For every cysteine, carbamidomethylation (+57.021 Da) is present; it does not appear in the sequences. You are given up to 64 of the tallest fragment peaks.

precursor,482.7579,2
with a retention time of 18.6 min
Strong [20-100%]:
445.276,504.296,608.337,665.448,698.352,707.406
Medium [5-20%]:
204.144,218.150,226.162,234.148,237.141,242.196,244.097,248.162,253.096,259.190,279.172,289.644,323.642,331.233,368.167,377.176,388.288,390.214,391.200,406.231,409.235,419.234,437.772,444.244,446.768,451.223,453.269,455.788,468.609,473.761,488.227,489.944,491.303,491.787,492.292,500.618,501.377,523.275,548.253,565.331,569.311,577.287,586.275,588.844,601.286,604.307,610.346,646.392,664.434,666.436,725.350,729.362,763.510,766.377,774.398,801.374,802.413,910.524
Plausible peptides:
1. EQVYNLAK	very high, 99%
Precursor mass error: -1.3 ppm | Explained intensity: 26% | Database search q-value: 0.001 | Observed mass: 963.501 Da | Order taken from the database: E1-Q2, A7-K8
Matched peaks: 218.150 -> y2 | 331.233 -> y3 | 445.276 -> y4 | 608.337 -> y5 | 707.406 -> y6 | 801.374 -> b7-NH3
Probable co-eluting peptide: AEVYILKK, charge 2, m/z 482.30; its peaks: 388.288 -> y3 | 501.377 -> y4 | 664.434 -> y5 | 763.510 -> y6

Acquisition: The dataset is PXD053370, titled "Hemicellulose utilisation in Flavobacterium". The sample is from Flavobacterium sp. F52. Recorded for this sample: material: whole cells; medium: minimal A medium with glucose. Protein digestion was performed with trypsin. The measurements were made on Orbitrap Fusion.